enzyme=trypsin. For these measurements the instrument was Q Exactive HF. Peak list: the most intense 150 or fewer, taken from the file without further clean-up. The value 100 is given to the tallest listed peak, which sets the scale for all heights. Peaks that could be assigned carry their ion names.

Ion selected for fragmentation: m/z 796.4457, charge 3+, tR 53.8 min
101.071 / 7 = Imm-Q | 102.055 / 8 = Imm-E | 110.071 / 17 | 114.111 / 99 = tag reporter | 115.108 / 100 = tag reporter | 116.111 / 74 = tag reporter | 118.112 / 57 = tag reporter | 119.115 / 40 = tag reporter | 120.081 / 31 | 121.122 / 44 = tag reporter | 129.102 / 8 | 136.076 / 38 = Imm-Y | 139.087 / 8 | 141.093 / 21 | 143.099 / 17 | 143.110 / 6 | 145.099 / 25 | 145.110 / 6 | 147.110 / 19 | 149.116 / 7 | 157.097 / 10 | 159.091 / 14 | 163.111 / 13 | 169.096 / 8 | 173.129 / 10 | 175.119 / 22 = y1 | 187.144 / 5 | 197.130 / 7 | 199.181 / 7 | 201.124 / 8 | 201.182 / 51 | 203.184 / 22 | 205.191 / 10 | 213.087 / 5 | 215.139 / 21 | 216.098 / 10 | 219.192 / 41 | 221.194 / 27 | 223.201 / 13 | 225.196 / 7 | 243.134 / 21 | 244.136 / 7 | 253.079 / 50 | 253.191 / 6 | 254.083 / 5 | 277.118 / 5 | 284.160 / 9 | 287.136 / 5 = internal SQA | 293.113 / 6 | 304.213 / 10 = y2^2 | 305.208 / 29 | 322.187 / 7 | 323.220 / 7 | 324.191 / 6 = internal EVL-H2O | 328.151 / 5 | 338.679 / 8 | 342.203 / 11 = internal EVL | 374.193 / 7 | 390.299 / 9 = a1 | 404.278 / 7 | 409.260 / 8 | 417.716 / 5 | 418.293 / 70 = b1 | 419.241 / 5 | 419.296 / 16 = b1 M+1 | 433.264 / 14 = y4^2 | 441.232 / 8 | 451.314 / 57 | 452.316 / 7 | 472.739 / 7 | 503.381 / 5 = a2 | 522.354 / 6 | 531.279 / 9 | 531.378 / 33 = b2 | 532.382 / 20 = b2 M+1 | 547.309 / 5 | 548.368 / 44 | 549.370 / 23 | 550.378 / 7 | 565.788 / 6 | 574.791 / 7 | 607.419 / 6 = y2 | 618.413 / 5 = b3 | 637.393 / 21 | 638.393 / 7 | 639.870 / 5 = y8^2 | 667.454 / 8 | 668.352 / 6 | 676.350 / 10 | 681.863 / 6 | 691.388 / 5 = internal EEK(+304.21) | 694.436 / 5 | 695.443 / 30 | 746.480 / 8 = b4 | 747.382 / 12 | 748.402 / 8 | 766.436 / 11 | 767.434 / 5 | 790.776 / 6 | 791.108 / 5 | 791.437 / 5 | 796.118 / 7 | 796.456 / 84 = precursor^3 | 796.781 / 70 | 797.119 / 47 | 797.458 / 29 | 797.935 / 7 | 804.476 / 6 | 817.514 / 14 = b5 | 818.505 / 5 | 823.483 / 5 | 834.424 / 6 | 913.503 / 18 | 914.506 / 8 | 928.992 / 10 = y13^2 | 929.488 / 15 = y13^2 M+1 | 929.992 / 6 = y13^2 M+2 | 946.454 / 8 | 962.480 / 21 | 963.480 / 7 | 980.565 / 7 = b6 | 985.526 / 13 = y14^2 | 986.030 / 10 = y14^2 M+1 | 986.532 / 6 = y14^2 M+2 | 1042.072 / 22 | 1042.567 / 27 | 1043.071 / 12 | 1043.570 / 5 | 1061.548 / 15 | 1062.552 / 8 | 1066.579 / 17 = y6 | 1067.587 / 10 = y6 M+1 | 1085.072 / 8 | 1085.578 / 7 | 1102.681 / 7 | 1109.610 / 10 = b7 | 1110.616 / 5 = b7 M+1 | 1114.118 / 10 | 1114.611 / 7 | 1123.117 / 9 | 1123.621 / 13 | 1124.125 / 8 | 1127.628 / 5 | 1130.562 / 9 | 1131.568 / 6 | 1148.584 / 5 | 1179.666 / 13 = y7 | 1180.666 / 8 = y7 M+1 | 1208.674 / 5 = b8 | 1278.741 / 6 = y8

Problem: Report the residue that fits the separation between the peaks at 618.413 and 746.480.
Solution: The spacing comes out at 128.067. That corresponds to glutamine (Q), residue mass 128.059.

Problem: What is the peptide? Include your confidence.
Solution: (+304.21)-LISQAYEVLSNEEK(+304.21)R (high)

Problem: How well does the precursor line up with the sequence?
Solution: The calculated m/z equals 796.4512; accordingly, the error equals -6.9 ppm.

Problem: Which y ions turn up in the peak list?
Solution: y1, y2, y4, y6, y7, y8, y13 and y14.

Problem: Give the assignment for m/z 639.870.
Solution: The m/z 639.870 peak is y8^2, meaning the last 8 residues (VLSNEEKR), charge 2+.

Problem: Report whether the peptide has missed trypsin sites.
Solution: 1, located after K14.